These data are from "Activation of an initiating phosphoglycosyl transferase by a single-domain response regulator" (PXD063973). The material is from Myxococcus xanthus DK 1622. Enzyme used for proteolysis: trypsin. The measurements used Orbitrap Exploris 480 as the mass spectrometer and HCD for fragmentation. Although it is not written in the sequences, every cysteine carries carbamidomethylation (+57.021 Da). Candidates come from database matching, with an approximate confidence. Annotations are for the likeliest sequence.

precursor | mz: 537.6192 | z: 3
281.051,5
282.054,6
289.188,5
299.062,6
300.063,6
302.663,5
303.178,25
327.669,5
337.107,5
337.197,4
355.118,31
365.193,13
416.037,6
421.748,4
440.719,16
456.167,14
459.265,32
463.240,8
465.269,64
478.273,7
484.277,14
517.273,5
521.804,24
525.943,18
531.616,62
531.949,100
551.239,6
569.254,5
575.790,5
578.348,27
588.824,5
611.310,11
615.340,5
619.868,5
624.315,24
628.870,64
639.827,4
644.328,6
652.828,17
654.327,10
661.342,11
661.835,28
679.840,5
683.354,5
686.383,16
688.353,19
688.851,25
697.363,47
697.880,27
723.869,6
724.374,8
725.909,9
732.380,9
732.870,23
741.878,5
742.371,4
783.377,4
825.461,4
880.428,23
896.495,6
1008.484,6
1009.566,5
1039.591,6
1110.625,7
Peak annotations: y(3) 289.19 | b(3)-H2O 337.11 | b(3) 355.12 | y(9)++ 421.75 | b(4) 456.17 | b(8)++ 463.24 | y(14)+++ 465.27 | y(15)+++ 484.28 | y(11)++ 521.80 | p-H2O+++ 531.62 | p-NH3+++ 531.95 | b(5)-H2O 551.24 | b(5) 569.25 | b(11)++ 575.79 | y(12)++ 578.35 | b(12)++ 611.31 | y(13)-H2O++ 619.87 | y(13)++ 628.87 | b(13)-H2O++ 652.83 | b(13)++ 661.84 | y(8) 686.38 | b(14)-H2O++ 688.35 | b(14)-NH3++ 688.85 | b(14)++ 697.36 | b(15)-H2O++ 723.87 | b(15)-NH3++ 724.37 | y(15)++ 725.91 | b(15)++ 732.87 | y(9)-NH3 825.46
What it could be:
#1 CGHTITVRPAGATAAK: confident, 99%
PTMs: only the fixed ones | Calculated monoisotopic mass: 1609.8359 Da | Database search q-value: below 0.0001 | Organism: Myxococcus xanthus | Measured neutral mass: 1609.836 Da | Order not shown by the fragments: T6-V7, P9-G11